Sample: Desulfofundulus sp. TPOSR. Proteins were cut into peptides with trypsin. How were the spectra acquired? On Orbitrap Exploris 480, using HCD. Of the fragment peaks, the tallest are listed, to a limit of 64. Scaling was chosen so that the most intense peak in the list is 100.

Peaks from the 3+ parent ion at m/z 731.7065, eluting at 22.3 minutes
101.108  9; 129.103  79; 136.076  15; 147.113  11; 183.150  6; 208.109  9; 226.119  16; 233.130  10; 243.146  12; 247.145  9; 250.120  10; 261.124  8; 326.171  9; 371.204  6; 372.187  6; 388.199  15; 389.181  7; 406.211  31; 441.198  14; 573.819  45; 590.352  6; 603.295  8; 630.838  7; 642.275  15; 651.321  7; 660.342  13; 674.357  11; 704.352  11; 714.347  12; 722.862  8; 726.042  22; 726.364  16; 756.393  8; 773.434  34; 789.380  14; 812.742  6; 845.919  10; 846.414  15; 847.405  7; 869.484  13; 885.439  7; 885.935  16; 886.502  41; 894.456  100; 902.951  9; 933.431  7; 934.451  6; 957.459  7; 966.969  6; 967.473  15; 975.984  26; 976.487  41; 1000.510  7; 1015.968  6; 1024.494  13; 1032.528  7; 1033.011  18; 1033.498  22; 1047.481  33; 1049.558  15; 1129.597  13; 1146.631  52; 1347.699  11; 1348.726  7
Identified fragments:
894.456	y15^2+
129.103	y1-H2O
1146.631	y9
573.819	y9^2+
976.487	y16^2+ iso1
886.502	y7
773.434	y6
1047.481	b9
406.211	b3
975.984	y16^2+
1033.011	y17^2+
885.935	y15-NH3^2+
226.119	b2-NH3
136.076	Imm-Y
642.275	internal-PLDDSN
1049.558	y8
846.414	b7
388.199	b3-H2O
967.473	y16-NH3^2+
789.380	y13^2+
441.198	internal-PLDD
660.342	y5
1129.597	y9-NH3
869.484	y7-NH3
1024.494	y17-NH3^2+
243.146	b2
714.347	b6-NH3
147.113	y1
674.357	y11^2+
1347.699	y11
845.919	y14^2+
233.130	internal-YP-CO
902.951	b15^2+
101.108	a1
326.171	internal-PLD
722.862	y12-H2O^2+
756.393	y6-NH3
261.124	internal-YP
933.431	b8
389.181	b3-NH3
630.838	y10^2+
1032.528	y8-NH3
885.439	y15-H2O^2+
966.969	b16^2+
372.187	y3-NH3
371.204	y3-H2O
Proposed peptide: KNYPLDDSNPYIIRDQNK
Probability: 0.99
Mods: none
Bonds covered: 15 of 17
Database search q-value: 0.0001
Measured neutral mass: 2192.098 Da
Residues whose order the peaks leave open: R14-D15